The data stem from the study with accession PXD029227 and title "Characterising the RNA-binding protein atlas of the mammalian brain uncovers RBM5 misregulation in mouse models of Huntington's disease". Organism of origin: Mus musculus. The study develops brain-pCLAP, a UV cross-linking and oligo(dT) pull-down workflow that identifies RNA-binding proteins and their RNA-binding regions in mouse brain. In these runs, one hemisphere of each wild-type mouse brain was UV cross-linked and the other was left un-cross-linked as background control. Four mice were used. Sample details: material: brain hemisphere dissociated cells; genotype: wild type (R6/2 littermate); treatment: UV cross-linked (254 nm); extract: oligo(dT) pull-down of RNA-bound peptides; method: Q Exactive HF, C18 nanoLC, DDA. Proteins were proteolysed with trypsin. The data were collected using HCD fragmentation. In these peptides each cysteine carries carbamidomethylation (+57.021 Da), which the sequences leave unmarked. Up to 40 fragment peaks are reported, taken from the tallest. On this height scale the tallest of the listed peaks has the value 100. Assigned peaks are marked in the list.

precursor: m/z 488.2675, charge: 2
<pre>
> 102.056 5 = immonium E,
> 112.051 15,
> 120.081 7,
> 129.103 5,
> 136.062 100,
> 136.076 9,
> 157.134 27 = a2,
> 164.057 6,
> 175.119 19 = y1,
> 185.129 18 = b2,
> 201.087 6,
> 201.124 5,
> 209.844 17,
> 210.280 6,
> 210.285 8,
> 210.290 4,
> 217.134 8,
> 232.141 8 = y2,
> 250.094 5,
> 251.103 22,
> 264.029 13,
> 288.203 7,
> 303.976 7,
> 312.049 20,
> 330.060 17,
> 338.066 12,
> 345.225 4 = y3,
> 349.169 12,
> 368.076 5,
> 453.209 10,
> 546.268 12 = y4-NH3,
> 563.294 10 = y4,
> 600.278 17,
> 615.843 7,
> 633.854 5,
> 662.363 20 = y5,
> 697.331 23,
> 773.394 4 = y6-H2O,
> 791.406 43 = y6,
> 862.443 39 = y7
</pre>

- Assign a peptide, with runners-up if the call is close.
  IAEVW[Dioxidation]IGR, 90%

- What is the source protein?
  Purine-rich element-binding protein gamma (Purg, Q8R4E6), residues 90 to 97.